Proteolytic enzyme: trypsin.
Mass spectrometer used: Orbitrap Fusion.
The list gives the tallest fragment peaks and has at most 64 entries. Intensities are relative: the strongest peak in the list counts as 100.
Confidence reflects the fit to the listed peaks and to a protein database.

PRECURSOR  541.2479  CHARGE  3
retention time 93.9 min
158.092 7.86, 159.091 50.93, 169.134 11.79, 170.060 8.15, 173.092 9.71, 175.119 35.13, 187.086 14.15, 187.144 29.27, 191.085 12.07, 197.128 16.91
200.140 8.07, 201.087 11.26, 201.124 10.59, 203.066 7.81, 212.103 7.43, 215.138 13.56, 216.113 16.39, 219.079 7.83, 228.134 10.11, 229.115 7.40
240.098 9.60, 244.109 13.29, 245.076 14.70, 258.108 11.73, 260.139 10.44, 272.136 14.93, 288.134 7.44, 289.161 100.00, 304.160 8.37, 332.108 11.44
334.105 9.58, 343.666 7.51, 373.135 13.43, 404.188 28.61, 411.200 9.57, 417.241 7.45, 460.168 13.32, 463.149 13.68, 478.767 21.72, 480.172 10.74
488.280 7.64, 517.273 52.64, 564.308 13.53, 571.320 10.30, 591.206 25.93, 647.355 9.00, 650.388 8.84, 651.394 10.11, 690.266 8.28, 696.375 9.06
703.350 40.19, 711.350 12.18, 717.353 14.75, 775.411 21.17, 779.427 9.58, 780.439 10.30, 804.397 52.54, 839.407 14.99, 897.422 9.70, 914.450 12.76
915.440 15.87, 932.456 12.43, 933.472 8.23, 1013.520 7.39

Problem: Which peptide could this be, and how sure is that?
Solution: {"MSDEQVQTWLDNR": "firm"}

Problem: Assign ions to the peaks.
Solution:
158.092: y(1)-NH3
159.091: imm(W)
175.119: y(1)
191.085: a(2)
200.140: internal QV-CO
203.066: internal SD
219.079: b(2)
228.134: internal QV
240.098: internal EQ-H2O
245.076: internal DE
258.108: internal EQ
260.139: internal TW-CO
272.136: y(2)-NH3
288.134: internal TW
289.161: y(2)
332.108: internal SDE
334.105: b(3)
343.666: y(5)-NH3++
373.135: internal DEQ
404.188: y(3)
460.168: internal SDEQ
463.149: b(4)
517.273: y(4)
591.206: b(5)
703.350: y(5)
804.397: y(6)
914.450: y(7)-H2O
932.456: y(7)
1013.520: y(8)-H2O

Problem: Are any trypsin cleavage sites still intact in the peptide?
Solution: Missed cleavages: none.

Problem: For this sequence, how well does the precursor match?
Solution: Error in ppm: +1.0 (calculated m/z 541.2473).

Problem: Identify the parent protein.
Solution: Oligopeptide/dipeptide ABC transporter, permease protein (SPO1658, Q5LSV8, Ruegeria pomeroyi), residues 45 to 57.

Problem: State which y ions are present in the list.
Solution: y1, y2, y3, y4, y5, y6 and y7.